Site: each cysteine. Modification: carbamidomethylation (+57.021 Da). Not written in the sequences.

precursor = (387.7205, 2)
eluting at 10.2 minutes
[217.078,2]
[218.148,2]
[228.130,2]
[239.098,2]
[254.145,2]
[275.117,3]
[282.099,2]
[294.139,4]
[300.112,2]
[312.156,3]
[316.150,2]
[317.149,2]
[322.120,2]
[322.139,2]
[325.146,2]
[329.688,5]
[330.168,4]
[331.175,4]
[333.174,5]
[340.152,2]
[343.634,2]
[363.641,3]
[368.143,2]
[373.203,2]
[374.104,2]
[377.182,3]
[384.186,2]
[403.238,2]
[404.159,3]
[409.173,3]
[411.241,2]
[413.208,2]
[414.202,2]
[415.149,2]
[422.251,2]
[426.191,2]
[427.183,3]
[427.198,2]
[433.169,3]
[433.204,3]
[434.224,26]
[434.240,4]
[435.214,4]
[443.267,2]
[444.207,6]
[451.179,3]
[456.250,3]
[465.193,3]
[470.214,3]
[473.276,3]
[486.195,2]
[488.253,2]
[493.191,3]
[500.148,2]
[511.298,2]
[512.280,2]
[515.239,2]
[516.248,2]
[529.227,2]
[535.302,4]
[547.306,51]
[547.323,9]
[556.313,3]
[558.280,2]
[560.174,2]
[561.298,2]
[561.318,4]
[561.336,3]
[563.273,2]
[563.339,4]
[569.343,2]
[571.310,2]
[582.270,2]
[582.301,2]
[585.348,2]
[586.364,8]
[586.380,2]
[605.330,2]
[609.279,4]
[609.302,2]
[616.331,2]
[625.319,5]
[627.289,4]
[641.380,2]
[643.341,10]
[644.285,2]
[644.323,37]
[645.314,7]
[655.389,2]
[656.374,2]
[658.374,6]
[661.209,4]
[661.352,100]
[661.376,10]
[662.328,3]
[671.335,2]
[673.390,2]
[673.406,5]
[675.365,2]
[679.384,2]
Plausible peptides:
#1 INLTDAK [good, 95%]
Precursor error: -2.4 ppm
Bond coverage: 5 of 6
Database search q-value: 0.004
Termini: one end was not made by the enzyme
Stretches of unproven order: A6-K7
Peak identities: internal TD = 217.078, y2 = 218.148, b2 = 228.130, y3-17 = 316.150, y6^2 = 331.175, y3 = 333.174, y4 = 434.224, internal NLTD = 444.207, y5 = 547.306, y6-18 = 643.341, y6-17 = 644.323, y6 = 661.352

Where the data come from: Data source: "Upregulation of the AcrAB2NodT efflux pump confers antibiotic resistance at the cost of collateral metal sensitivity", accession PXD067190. The sample under study is from Caulobacter vibrioides. Recorded for this sample: material: whole cells (total protein fraction). Proteins were subjected to digestion with trypsin. Data acquired on timsTOF Pro.